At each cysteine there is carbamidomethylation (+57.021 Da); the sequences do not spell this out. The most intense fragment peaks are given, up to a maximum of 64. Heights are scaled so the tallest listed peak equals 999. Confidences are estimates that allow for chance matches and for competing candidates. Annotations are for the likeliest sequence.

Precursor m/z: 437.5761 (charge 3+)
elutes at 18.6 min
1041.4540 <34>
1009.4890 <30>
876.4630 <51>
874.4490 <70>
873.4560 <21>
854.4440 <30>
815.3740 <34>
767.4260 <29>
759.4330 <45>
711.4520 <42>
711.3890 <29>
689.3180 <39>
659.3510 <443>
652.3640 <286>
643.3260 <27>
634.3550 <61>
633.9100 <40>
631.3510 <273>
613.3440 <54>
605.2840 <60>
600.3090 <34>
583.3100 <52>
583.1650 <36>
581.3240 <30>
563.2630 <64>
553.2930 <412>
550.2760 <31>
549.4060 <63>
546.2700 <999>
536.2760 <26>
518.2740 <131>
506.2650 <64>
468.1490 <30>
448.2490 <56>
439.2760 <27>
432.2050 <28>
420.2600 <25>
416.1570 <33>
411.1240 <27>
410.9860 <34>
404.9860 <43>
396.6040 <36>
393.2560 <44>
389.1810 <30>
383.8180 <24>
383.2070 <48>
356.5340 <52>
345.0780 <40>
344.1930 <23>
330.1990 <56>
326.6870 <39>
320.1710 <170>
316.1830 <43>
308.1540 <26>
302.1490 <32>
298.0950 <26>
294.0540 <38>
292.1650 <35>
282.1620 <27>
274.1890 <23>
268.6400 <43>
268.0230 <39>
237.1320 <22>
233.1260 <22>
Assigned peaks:
553.2930  y4
652.3640  y5
326.6870  y5²⁺
320.1710  b2
546.2700  b4
659.3510  b5
873.4560  b7
420.2600  y3-H2O
536.2760  y4-NH3
268.6400  y4-NH3²⁺
634.3550  y5-H2O
518.2740  a4
292.1650  internal-YK
Sequence: YRPELVDYKK
Confidence: 99%
Mods: none
Mass error: +2.6 ppm
Intensity explained: 55%
Backbone bonds with an ion: 5 of 9
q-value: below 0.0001
Protein: Cof-like hydrolase (SAMN05444388_12112, A0A1M5VXY7)
Measured neutral mass: 1309.706 Da
Residues the ladder does not order: Y1-R2, P3-E4, Y8-K10

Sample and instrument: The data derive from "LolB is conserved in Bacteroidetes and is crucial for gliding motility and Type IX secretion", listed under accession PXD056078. The sample derives from Flavobacterium johnsoniae. Digestion protease: trypsin. Run on timsTOF Pro.